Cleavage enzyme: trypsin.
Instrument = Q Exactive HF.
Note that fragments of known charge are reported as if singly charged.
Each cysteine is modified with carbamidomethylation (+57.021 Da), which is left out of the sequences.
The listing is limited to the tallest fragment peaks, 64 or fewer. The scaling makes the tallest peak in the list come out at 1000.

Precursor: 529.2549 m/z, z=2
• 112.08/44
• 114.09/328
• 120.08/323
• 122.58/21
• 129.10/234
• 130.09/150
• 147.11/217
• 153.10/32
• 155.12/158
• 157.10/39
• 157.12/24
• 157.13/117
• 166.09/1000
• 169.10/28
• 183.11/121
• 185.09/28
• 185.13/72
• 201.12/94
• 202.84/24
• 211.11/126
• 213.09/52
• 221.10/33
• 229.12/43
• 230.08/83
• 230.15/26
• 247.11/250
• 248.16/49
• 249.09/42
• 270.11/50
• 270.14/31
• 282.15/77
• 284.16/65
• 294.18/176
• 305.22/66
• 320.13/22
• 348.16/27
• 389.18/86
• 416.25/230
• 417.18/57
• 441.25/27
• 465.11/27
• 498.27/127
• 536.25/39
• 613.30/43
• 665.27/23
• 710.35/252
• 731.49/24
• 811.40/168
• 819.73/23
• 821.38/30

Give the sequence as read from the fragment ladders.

For the precursor at m/z 529.2549 in charge state 2+, the neutral mass is 1056.495 Da.

y series, read from the C-terminus, starting from water plus a proton (19.018):
y1 147.11: +128.09 = K
y2 294.18: +147.07 = F
y3 441.25: +147.07 = F
y4 498.27: +57.02 = G
y5 613.30: +115.03 = D
y6 710.35: +97.05 = P
y7 811.40: +101.05 = T
MH+ minus the last y ion: 246.10 = a gap (could be M(+15.99) + V, in either order)

b series from the N-terminal end, starting value H+ (1.007):
b2 247.11: +246.10 = a gap (could be M(+15.99) + V, in either order)
b3 348.16: +101.05 = T

From these steps alone: (246.10 Da)TPDGFFK.

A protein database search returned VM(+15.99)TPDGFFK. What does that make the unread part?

VM(+15.99) weighs 246.104, for the gap of 246.10.
Peptide mass: 1056.495 Da (calculated).

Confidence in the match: 0.99
Ions assigned: imm(F) (120.08) | y1-H2O (129.10) | y1-NH3 (130.09) | y1 (147.11) | b2-CH4SO (183.11) | b2 (247.11) | internal PDG (270.11) | b3-CH4SO (284.16) | y2 (294.18) | internal DGF (320.13) | b3 (348.16) | internal PDGF (417.18) | y3 (441.25) | y4 (498.27) | y5 (613.30) | y6 (710.35) | y7 (811.40)